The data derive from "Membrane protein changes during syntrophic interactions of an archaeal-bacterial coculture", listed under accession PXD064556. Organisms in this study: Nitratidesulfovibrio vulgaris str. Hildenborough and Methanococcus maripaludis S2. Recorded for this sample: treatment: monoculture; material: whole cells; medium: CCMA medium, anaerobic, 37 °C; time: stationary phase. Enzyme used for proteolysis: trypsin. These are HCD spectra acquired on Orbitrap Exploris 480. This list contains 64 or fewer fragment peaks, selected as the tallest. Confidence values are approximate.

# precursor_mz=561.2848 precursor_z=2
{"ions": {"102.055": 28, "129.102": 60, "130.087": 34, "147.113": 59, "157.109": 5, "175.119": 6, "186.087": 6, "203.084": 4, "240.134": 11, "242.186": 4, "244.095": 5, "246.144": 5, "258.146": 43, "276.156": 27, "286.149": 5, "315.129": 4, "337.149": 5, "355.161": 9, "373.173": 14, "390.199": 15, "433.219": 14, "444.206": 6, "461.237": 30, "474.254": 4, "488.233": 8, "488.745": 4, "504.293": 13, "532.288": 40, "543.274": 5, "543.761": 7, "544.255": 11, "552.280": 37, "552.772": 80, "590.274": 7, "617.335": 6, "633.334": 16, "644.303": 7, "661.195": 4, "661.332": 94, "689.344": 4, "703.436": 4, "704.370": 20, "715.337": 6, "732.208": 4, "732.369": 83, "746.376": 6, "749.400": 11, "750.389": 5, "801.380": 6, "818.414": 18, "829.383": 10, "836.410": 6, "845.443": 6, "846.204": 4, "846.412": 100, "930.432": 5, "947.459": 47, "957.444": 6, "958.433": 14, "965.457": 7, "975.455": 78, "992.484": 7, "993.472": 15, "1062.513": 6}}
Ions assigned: 102.055 -> immonium E, 129.102 -> y1-18, 130.087 -> y1-17, 147.113 -> y1, 186.087 -> internal-AN, 244.095 -> internal-NE, 258.146 -> y2-18, 276.156 -> y2, 286.149 -> b2, 315.129 -> internal-EAN, 373.173 -> y3-17, 390.199 -> y3, 433.219 -> b3, 444.206 -> y4-17, 461.237 -> y4, 488.233 -> b8^2+, 504.293 -> a4, 532.288 -> b4, 552.280 -> precursor-18^2+, 552.772 -> precursor-17^2+, 590.274 -> y5, 633.334 -> a5, 644.303 -> b5-17, 661.332 -> b5, 689.344 -> y6, 704.370 -> a6, 715.337 -> b6-17, 732.369 -> b6, 818.414 -> y7-18, 829.383 -> b7-17, 836.410 -> y7, 846.412 -> b7, 947.459 -> a8, 957.444 -> b8-18, 958.433 -> b8-17, 965.457 -> y8, 975.455 -> b8
Plausible peptides:
#1 REFVEANEK | 99%
Modifications: none | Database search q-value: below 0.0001 | Species: Methanococcus maripaludis | Neutral mass: 1120.555 Da | Order not shown by the fragments: none